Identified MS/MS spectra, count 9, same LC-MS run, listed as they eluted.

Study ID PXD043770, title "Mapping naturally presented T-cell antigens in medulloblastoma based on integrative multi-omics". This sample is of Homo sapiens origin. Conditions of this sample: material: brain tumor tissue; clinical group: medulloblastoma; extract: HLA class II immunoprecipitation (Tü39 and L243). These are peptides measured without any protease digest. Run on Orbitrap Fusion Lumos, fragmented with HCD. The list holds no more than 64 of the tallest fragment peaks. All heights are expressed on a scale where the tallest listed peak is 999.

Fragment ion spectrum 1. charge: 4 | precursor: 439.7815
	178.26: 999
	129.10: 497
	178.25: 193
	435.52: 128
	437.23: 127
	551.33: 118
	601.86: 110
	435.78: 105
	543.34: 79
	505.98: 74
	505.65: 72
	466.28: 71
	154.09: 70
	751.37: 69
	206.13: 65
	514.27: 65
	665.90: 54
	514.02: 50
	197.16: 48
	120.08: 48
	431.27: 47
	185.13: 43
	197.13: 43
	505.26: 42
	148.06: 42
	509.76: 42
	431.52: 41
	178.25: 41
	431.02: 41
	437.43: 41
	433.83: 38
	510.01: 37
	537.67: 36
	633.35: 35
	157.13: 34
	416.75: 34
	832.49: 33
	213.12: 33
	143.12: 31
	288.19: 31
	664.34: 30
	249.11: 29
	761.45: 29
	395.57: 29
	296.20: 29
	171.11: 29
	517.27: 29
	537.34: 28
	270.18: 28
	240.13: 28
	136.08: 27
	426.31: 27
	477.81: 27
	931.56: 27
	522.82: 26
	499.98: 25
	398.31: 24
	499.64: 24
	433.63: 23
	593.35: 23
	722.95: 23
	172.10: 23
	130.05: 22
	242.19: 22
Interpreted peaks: {"148.06": "y1 +E", "249.11": "y2 +T", "505.26": "y4 +QK", "633.35": "y5 +K", "761.45": "y6 +K", "832.49": "y7 +A", "416.75": "y7 2+", "931.56": "y8 +V", "466.28": "y8 2+", "522.82": "y9 2+ +I", "551.33": "y10 2+ +G", "601.86": "y11 2+ +T", "665.90": "y12 2+ +K", "505.65": "y14 3+ +AL", "543.34": "y15 3+ +L", "242.19": "b2 +KL", "426.31": "b4 +AL", "130.05": "y1-H2O", "296.20": "b3-NH3", "398.31": "a4", "435.52": "parent-NH3 4+", "270.18": "GIV internal", "435.78": "parent-NH3 4+ isotope", "505.98": "y14 3+ isotope"}
Candidate: KLALKTGIVAKKQKTE
Probability correct: 99%
Other possibilities: n/a
Formula: C79H146N22O22
Bonds covered: 13 of 15
Taxon: Homo sapiens

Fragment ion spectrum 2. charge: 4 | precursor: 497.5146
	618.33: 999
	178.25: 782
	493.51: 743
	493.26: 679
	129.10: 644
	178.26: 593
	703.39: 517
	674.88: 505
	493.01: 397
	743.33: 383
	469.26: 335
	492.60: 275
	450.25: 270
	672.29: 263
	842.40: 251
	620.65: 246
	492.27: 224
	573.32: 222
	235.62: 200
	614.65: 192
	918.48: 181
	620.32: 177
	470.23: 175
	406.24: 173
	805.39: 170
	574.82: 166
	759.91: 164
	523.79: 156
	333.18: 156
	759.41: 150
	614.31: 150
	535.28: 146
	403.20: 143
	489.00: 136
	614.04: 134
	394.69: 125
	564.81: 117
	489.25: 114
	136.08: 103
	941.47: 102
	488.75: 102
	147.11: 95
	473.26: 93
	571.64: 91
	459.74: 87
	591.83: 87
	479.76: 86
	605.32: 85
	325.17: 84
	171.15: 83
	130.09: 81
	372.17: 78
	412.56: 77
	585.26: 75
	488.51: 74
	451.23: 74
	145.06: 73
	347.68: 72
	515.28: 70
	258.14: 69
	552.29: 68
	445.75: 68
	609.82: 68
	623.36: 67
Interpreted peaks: {"147.11": "y1 +K", "333.18": "y3 +GE", "470.23": "y4 +H", "235.62": "y4 2+", "585.26": "y5 +D", "672.29": "y6 +S", "743.33": "y7 +A", "372.17": "y7 2+", "842.40": "y8 +V", "941.47": "y9 +V", "535.28": "y10 2+ +K", "591.83": "y11 2+ +I", "620.32": "y16 3+", "805.39": "b6", "403.20": "b6 2+", "918.48": "b7 +I", "459.74": "b7 2+", "523.79": "b8 2+ +K", "573.32": "b9 2+ +V", "759.41": "b13 2+", "552.29": "b14 3+ +H", "614.31": "b16 3+ +GE", "129.10": "y1-H2O", "130.09": "y1-NH3", "258.14": "y2-H2O", "394.69": "b6-NH3 2+", "451.23": "b7-NH3 2+", "515.28": "b8-NH3 2+", "564.81": "b9-NH3 2+", "493.01": "parent-H2O 4+", "493.26": "parent-NH3 4+", "136.08": "Y immonium", "493.51": "parent-NH3 4+ isotope", "614.65": "b16 3+ isotope", "620.65": "y16 3+ isotope", "759.91": "b13 2+ isotope"}
Candidate: KRDNYQIKVVASDHGEK
Probability correct: 99%
Other possibilities: n/a
Formula: C85H139N27O28
Bonds covered: 11 of 16
Taxon: Homo sapiens

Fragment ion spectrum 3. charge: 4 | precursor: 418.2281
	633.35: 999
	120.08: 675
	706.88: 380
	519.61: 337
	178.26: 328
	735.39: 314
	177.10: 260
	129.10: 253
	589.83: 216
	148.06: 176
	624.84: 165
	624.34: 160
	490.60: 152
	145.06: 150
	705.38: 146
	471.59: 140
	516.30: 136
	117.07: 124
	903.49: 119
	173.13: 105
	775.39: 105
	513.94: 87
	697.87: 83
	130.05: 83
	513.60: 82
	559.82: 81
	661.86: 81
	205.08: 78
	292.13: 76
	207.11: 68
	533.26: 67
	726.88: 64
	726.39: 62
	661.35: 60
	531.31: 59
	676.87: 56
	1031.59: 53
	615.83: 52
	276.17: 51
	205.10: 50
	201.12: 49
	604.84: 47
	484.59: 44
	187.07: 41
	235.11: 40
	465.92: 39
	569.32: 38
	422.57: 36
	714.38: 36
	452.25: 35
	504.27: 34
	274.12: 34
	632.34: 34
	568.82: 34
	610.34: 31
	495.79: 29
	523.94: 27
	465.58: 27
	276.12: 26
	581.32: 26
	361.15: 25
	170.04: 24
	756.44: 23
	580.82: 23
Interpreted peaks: {"148.06": "y1 +E", "205.08": "y2 +G", "276.12": "y3 +A", "533.26": "y5 +KE", "661.35": "y6 +K", "775.39": "y7 +N", "903.49": "y8 +K", "452.25": "y8 2+", "1031.59": "y9 +K", "516.30": "y9 2+", "589.83": "y10 2+ +F", "633.35": "y11 2+ +S", "422.57": "y11 3+", "706.88": "y12 2+ +F", "471.59": "y12 3+", "735.39": "y13 2+ +G", "490.60": "y13 3+", "519.61": "y14 3+ +S", "201.12": "b2 +LS", "569.32": "b10 2+", "130.05": "y1-H2O", "187.07": "y2-H2O", "580.82": "y10-H2O 2+", "581.32": "y10-NH3 2+", "624.34": "y11-H2O 2+", "697.87": "y12-H2O 2+", "726.39": "y13-H2O 2+", "726.88": "y13-NH3 2+", "173.13": "a2", "117.07": "SG-CO internal", "145.06": "SG internal", "177.10": "GF-CO internal", "205.10": "GF internal", "207.11": "FS-CO internal", "235.11": "FS internal", "274.12": "SGF-H2O internal", "276.17": "FK internal", "292.13": "SGF internal", "120.08": "F immonium", "624.84": "y11-H2O 2+ isotope"}
Candidate: LSGFSFKKNKKEAGE
Probability correct: 99%
Other possibilities: n/a
Formula: C75H120N20O23
Bonds covered: 13 of 14
Taxon: Homo sapiens

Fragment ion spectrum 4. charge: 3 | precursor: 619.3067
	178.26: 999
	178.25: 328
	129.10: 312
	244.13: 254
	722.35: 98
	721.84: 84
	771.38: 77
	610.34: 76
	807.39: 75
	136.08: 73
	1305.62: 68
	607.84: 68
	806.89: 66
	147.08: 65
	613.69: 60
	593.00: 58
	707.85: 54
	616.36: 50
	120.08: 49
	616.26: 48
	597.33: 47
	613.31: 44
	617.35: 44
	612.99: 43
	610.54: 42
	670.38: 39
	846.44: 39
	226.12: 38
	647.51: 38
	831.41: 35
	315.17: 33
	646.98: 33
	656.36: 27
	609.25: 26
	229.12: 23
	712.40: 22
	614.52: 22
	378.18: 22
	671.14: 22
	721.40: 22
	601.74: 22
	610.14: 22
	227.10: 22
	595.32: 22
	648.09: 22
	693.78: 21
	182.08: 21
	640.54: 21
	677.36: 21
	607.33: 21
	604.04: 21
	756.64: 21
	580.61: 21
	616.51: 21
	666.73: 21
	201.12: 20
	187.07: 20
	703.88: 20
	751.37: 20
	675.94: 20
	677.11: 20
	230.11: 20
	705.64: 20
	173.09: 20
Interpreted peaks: {"147.08": "y1 +Q", "244.13": "y2 +P", "315.17": "y3 +A", "1305.62": "b12", "721.84": "b13 2+ +H", "771.38": "b14 2+ +V", "806.89": "b15 2+ +A", "226.12": "y2-H2O", "227.10": "y2-NH3", "807.39": "b15 2+ isotope"}
Candidate: [Gln->pyro-Glu]-QEQGHRAEATTLHVAPQ
Probability correct: 90%
Other possibilities: n/a
Formula: C78H122N26O27
Bonds covered: 5 of 16
Taxon: Homo sapiens

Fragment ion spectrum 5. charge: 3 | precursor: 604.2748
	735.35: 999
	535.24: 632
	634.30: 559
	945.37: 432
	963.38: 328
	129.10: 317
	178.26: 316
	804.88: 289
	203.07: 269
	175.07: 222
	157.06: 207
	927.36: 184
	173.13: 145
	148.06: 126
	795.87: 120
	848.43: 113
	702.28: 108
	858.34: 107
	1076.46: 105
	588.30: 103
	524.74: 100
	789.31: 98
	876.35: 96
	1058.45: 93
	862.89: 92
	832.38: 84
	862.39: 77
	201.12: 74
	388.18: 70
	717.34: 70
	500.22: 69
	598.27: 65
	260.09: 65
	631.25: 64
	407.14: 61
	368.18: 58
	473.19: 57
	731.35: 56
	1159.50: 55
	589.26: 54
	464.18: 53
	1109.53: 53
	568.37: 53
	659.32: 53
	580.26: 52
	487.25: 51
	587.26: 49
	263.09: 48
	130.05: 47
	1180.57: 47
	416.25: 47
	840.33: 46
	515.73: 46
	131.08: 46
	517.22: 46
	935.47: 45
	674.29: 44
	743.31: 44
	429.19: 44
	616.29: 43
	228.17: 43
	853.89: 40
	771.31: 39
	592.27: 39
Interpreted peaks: {"148.06": "y1 +E", "263.09": "y2 +D", "407.14": "y4 +SG", "535.24": "y5 +K", "634.30": "y6 +V", "735.35": "y7 +T", "368.18": "y7 2+", "848.43": "y8 +L", "935.47": "y9 +S", "1109.53": "y11 +SS", "1180.57": "y12 +A", "659.32": "y13 2+ +H", "804.88": "y16 2+ +GSF", "862.39": "y17 2+ +D", "203.07": "b2 +SD", "260.09": "b3 +G", "631.25": "b6 +SFH", "702.28": "b7 +A", "789.31": "b8 +S", "876.35": "b9 +S", "963.38": "b10 +S", "1076.46": "b11 +L", "589.26": "b12 2+ +T", "832.38": "b17 2+", "130.05": "y1-H2O", "517.22": "y5-H2O", "616.29": "y6-H2O", "717.34": "y7-H2O", "795.87": "y16-H2O 2+", "771.31": "b8-H2O", "858.34": "b9-H2O", "945.37": "b10-H2O", "473.19": "b10-H2O 2+", "1058.45": "b11-H2O", "1159.50": "b12-H2O", "580.26": "b12-H2O 2+", "175.07": "a2", "674.29": "a7", "598.27": "parent-H2O 3+", "173.13": "SL-CO internal", "201.12": "SL internal", "228.17": "VK internal", "388.18": "KSGD internal", "416.25": "TVKS internal", "429.19": "GSFH internal", "862.89": "y17 2+ isotope"}
Candidate: SDGSFHASSSLTVKSGDE
Probability correct: 99%
Other possibilities: n/a
Formula: C74H115N21O32
Bonds covered: 15 of 17
Taxon: Homo sapiens

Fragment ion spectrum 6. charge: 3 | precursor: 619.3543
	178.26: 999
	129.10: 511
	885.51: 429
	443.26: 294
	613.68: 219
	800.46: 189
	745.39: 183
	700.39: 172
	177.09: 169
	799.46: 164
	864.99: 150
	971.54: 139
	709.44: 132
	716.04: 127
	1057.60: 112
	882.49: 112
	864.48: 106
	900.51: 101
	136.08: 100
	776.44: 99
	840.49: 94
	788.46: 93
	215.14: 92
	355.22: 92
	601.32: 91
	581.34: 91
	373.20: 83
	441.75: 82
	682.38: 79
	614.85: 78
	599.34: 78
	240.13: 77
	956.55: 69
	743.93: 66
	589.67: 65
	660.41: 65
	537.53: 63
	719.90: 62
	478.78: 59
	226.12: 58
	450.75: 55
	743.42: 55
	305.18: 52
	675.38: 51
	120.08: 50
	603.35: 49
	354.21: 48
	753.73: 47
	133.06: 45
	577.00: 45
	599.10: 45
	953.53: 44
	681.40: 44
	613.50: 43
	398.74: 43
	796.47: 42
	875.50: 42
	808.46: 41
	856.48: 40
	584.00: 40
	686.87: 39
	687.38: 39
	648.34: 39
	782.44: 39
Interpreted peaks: {"177.09": "y2 +SA", "305.18": "y3 +K", "660.41": "y6 +KNL", "788.46": "y7 +Q", "885.51": "y8 +P", "443.26": "y8 2+", "956.55": "y9 +A", "478.78": "y9 2+", "1057.60": "y10 +T", "686.87": "y13 2+ +DTV", "743.42": "y14 2+ +L", "864.48": "y16 2+ +EL", "599.34": "b5", "700.39": "b6 +T", "799.46": "b7 +V", "900.51": "b8 +T", "450.75": "b8 2+", "971.54": "b9 +A", "719.90": "b13 2+", "776.44": "b14 2+ +L", "840.49": "b15 2+ +K", "240.13": "b2-H2O", "682.38": "b6-H2O", "782.44": "b7-NH3", "882.49": "b8-H2O", "441.75": "b8-H2O 2+", "953.53": "b9-H2O", "875.50": "b16-NH3 2+", "613.68": "parent-NH3 3+", "226.12": "PQ internal", "354.21": "PQK internal", "581.34": "PQKNL internal", "709.44": "PQKNLK internal", "743.93": "y14 2+ isotope", "864.99": "y16 2+ isotope"}
Candidate: KELLDTVTAPQKNLKSA
Probability correct: 99%
Other possibilities: n/a
Formula: C81H142N22O27
Bonds covered: 13 of 16
Taxon: Homo sapiens

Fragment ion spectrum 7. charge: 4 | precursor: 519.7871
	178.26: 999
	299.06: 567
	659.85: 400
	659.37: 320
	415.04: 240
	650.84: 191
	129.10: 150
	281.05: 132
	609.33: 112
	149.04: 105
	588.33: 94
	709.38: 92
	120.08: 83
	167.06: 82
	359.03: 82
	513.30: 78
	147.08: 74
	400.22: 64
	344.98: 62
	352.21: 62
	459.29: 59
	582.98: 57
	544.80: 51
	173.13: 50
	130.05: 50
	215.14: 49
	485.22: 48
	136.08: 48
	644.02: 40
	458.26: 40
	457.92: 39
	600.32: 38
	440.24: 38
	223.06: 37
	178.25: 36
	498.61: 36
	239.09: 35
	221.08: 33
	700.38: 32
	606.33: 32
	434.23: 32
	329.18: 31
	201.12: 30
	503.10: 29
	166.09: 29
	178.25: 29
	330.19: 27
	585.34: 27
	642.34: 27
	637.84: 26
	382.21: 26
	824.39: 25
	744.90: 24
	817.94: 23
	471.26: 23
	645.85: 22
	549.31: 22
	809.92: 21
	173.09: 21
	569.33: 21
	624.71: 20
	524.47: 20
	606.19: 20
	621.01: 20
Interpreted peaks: {"147.08": "y1 +Q", "459.29": "y4 +KAL", "588.33": "y5 +E", "659.37": "y6 +A", "330.19": "y6 2+", "585.34": "b5", "544.80": "b9 2+", "609.33": "b10 2+ +E", "659.85": "b11 2+ +T", "440.24": "b11 3+", "709.38": "b12 2+ +V", "744.90": "b13 2+ +A", "606.33": "b16 3+ +EKA", "644.02": "b17 3+ +L", "130.05": "y1-NH3", "642.34": "y6-NH3", "600.32": "b10-H2O 2+", "650.84": "b11-H2O 2+", "700.38": "b12-H2O 2+", "329.18": "AEK internal", "400.22": "AEKA internal", "120.08": "F immonium"}
Candidate: VSRKNPKFMETVAEKALQ
Probability correct: 99%
Other possibilities: n/a
Formula: C91H154N26O27S
Bonds covered: 9 of 17
Taxon: Homo sapiens

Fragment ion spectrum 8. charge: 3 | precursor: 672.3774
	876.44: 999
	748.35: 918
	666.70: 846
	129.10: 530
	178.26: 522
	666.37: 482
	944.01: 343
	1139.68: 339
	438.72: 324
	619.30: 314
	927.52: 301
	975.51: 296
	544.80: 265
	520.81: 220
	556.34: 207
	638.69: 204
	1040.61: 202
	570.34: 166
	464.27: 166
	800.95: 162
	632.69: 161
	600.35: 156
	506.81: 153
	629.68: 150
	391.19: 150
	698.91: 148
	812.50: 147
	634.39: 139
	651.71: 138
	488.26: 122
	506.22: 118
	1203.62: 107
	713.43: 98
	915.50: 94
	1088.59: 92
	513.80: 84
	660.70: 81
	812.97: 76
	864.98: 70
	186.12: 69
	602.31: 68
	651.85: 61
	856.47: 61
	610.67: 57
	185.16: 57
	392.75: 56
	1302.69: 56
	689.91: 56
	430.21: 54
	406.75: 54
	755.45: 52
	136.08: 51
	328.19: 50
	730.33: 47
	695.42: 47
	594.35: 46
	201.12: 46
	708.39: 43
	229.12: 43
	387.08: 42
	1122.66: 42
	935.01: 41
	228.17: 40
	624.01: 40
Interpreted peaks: {"391.19": "y3 +RDT", "506.22": "y4 +D", "619.30": "y5 +L", "748.35": "y6 +E", "876.44": "y7 +K", "438.72": "y7 2+", "975.51": "y8 +V", "488.26": "y8 2+", "1088.59": "y9 +L", "544.80": "y9 2+", "1203.62": "y10 +D", "602.31": "y10 2+", "1302.69": "y11 +V", "651.85": "y11 2+", "708.39": "y12 2+ +I", "800.95": "y14 2+ +GK", "864.98": "y15 2+ +Q", "915.50": "y16 2+ +T", "610.67": "y16 3+", "944.01": "y17 2+ +G", "629.68": "y17 3+", "186.12": "b2 +KG", "600.35": "b6", "713.43": "b7 +I", "812.50": "b8 +V", "406.75": "b8 2+", "927.52": "b9 +D", "464.27": "b9 2+", "1040.61": "b10 +L", "520.81": "b10 2+", "1139.68": "b11 +V", "570.34": "b11 2+", "634.39": "b12 2+ +K", "698.91": "b13 2+ +E", "755.45": "b14 2+ +L", "812.97": "b15 2+ +D", "730.33": "y6-H2O", "430.21": "y7-NH3 2+", "856.47": "y15-NH3 2+", "935.01": "y17-H2O 2+", "695.42": "b7-H2O", "1122.66": "b11-NH3", "689.91": "b13-H2O 2+", "666.37": "parent-H2O 3+", "666.70": "parent-NH3 3+", "201.12": "DL-CO internal", "228.17": "VK internal", "229.12": "DL internal", "328.19": "IVD internal"}
Candidate: KGTQGKIVDLVKELDRDT
Probability correct: 99%
Other possibilities: n/a
Formula: C86H151N25O30
Bonds covered: 14 of 17
Taxon: Homo sapiens

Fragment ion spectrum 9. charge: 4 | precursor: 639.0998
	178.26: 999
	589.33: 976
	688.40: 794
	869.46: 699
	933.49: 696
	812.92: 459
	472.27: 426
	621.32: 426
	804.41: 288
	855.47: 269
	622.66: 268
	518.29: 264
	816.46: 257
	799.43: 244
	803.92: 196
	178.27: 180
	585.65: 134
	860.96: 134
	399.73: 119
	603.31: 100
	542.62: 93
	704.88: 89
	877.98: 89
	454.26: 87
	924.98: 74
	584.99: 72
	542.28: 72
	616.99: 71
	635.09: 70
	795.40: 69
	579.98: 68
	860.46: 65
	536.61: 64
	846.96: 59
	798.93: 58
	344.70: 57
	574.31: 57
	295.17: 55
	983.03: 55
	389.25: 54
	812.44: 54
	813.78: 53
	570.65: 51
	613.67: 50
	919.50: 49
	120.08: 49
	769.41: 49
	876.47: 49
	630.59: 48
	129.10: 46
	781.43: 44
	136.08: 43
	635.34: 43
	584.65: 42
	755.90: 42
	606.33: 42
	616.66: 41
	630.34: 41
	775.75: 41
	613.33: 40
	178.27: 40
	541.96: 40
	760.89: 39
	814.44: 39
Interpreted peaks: {"389.25": "y3 +RLT", "518.29": "y4 +E", "589.33": "y5 +A", "295.17": "y5 2+", "688.40": "y6 +V", "344.70": "y6 2+", "816.46": "y7 +Q", "781.43": "y20 3+", "813.78": "y21 3+ +P", "704.88": "b12 2+", "769.41": "b13 2+ +E", "812.92": "b14 2+ +S", "542.28": "b14 3+", "869.46": "b15 2+ +L", "579.98": "b15 3+", "933.49": "b16 2+ +Q", "622.66": "b16 3+", "983.03": "b17 2+ +V", "799.43": "y7-NH3", "399.73": "y7-H2O 2+", "760.89": "b13-NH3 2+", "803.92": "b14-H2O 2+", "804.41": "b14-NH3 2+", "860.46": "b15-H2O 2+", "860.96": "b15-NH3 2+", "924.98": "b16-NH3 2+", "542.62": "b14 3+ isotope"}
Candidate: NPSQAKLRRELDESLQVAERLT
Probability correct: 90%
Other possibilities: n/a
Formula: C107H185N35O37
Bonds covered: 10 of 21
Taxon: Homo sapiens